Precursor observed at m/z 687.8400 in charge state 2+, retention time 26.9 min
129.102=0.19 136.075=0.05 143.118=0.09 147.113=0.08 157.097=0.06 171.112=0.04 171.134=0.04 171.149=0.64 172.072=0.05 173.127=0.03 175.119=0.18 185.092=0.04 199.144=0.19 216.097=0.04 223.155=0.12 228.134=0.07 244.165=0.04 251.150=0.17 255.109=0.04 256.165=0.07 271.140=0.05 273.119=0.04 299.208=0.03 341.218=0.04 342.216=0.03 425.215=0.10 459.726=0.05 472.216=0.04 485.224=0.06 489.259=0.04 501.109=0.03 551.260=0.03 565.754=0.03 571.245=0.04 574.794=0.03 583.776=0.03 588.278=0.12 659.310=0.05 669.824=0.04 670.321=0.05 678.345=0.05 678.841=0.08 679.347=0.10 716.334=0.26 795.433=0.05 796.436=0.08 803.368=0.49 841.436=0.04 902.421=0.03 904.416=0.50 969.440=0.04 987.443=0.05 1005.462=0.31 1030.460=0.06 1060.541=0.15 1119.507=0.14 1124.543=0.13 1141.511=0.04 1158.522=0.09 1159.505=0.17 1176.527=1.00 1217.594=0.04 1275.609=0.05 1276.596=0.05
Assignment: VVGNTTSGAYSYR, 99%
Modified residues: none; Molecular formula: C59H91N17O21; Calculated mass: 1373.6575 Da; Precursor mass error: +5.7 ppm; Explained intensity: 69%; Cleavages seen: 10 of 12
Ion assignments: internal VG-28 = 129.102, immonium Y = 136.075, internal VG = 157.097, a2 = 171.149, internal GN = 172.072, y1 = 175.119, b2 = 199.144, internal NT = 216.097, internal GNT-18 = 255.109, b3 = 256.165, internal VGN = 271.140, internal GNT = 273.119, y3 = 425.215, y4-17 = 571.245, y4 = 588.278, y5 = 659.310, y6 = 716.334, y7 = 803.368, y8 = 904.416, y9-18 = 987.443, y9 = 1005.462, y10 = 1119.507, y11-18 = 1158.522, y11-17 = 1159.505, y11 = 1176.527

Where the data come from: Digestion of the proteins employed trypsin. Acquisition instrument: Orbitrap Fusion Lumos.